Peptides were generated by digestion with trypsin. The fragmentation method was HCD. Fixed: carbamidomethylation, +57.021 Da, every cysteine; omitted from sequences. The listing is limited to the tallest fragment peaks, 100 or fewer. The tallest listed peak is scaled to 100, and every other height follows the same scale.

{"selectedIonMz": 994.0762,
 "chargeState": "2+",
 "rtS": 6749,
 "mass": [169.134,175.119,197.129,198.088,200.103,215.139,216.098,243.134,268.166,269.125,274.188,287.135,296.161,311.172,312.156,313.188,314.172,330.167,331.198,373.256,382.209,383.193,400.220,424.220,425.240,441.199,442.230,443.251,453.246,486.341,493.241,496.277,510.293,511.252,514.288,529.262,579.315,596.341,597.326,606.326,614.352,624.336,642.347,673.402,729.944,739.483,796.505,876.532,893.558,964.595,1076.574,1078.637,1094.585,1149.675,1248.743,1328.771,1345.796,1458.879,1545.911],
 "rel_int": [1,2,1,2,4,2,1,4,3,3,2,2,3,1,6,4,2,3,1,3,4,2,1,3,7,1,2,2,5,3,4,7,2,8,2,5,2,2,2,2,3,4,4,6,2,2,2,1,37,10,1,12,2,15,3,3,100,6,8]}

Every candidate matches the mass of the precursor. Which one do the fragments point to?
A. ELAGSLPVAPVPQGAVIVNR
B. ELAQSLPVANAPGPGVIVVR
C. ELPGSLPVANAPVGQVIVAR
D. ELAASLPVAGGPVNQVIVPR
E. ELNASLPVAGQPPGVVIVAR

Result: B, ELAQSLPVANAPGPGVIVVR.

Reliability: near certain
Fragment matches:
175.119	y1
274.188	y2
373.256	y3
486.341	y4
739.483	y7
796.505	y8
893.558	y9
964.595	y10
1078.637	y11
1149.675	y12
1248.743	y13
1345.796	y14
673.402	y14^2
1458.879	y15
729.944	y15^2
1545.911	y16
243.134	b2
314.172	b3
442.230	b4
529.262	b5
642.347	b6
1094.585	b11
876.532	y9-17
1328.771	y14-17
296.161	b3-18
424.220	b4-18
511.252	b5-18
624.336	b6-18
1076.574	b11-18
215.139	a2
614.352	a6
169.134	internal-PV-28
197.129	internal-PV
198.088	internal-QS-18
200.103	internal-AQ
216.098	internal-QS
268.166	internal-PVA
269.125	internal-AQS-18
287.135	internal-AQS
311.172	internal-GPGV
313.188	internal-LAQ
382.209	internal-PVAN
400.220	internal-LAQS
453.246	internal-PVANA